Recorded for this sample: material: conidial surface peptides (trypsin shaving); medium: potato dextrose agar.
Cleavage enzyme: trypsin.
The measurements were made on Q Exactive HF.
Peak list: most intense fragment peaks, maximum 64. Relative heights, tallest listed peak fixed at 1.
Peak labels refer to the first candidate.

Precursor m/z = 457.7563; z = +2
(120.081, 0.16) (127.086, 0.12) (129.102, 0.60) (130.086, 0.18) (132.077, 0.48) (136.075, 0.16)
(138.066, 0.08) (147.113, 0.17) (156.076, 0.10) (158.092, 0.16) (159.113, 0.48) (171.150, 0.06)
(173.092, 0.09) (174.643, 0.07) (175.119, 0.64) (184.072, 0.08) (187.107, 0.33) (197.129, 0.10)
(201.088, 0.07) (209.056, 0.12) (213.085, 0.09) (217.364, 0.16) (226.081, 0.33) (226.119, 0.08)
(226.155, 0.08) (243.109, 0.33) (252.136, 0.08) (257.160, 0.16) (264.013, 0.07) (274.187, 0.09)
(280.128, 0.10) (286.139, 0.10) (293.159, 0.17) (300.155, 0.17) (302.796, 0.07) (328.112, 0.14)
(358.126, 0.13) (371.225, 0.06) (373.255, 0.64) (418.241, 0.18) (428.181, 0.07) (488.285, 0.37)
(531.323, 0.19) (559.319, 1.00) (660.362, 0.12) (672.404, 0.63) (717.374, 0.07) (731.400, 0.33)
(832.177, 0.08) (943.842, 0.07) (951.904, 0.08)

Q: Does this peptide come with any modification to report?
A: The answer is no.

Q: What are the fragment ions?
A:
175.119 → y1 +R
274.187 → y2 +V
373.255 → y3 +V
488.285 → y4 +D
559.319 → y5 +A
672.404 → y6 +I
243.109 → b2 +NQ
158.092 → y1-NH3
257.160 → y2-NH3
226.081 → b2-NH3
286.139 → internal ADV
300.155 → internal IAD

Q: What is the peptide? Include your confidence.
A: NQIADVVR, very strong, 99%

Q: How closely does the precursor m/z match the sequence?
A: Calculation gives m/z 457.7563, hence an error of -0.1 ppm.

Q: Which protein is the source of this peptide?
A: Probable glucan 1,3-beta-glucosidase A (exgA, Q4WK60, Aspergillus fumigatus), residues 228 to 235.